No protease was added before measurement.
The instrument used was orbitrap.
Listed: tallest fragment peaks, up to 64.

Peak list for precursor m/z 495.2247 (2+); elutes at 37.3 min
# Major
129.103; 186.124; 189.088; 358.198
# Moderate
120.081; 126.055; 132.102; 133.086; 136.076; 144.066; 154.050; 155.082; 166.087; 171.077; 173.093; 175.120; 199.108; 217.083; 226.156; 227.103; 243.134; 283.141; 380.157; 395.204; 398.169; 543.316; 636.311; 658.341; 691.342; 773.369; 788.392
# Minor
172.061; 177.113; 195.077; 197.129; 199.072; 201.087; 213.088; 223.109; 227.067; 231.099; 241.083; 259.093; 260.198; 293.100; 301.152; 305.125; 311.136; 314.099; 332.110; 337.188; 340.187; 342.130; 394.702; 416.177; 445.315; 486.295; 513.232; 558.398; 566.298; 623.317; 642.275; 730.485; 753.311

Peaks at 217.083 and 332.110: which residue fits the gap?
The spacing comes out at 115.027. That corresponds to aspartate (D), residue mass 115.027.

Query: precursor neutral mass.
988.435 Da [(m/z − 1.00728) × 2].

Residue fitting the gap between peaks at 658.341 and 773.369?
Difference 115.028, in line with aspartate (D) (residue mass 115.027).

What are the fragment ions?
132.102 y1+ | 358.198 y3+ | 486.295 y4+ | 543.316 y5+ | 658.341 y6+ | 773.369 y7+ | 217.083 b2+ | 332.110 b3+ | 243.134 y2-H2O+ | 340.187 y3-H2O+ | 199.072 b2-H2O+ | 314.099 b3-H2O+ | 189.088 a2+ | 301.152 int DGK | 416.177 int DDGK

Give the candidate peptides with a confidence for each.
SEDDGKPEL (0.99)

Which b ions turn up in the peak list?
b2 and b3.